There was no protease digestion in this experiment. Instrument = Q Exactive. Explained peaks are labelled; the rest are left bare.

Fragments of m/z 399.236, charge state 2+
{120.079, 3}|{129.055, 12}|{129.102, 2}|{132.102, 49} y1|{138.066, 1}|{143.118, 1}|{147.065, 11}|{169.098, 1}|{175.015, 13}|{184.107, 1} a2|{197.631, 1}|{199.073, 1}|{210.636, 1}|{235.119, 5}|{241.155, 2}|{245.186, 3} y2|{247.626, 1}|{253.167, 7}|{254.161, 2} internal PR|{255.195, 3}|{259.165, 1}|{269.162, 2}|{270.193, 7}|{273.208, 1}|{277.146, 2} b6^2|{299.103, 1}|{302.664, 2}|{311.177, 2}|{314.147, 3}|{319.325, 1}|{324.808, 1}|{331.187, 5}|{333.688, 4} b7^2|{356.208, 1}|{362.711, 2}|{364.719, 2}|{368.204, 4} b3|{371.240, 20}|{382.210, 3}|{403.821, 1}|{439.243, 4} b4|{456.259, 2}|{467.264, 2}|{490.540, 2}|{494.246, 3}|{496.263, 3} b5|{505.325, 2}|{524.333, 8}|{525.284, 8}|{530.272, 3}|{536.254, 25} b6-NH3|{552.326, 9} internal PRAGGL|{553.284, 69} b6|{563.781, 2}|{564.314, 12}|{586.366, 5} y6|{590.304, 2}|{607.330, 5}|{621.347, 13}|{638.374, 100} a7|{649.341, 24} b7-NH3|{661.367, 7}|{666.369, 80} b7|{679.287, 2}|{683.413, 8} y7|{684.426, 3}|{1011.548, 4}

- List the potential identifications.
  - NPRAGGLL - 0.99

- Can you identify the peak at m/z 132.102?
  m/z 132.102 is due to y1, that is, the last residue (L), charge 1+.

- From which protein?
  Decreased expression in renal and prostate cancer protein (DERPC, P0CG12), residues 158 to 165.

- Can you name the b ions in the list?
  b3, b4, b5, b6 and b7.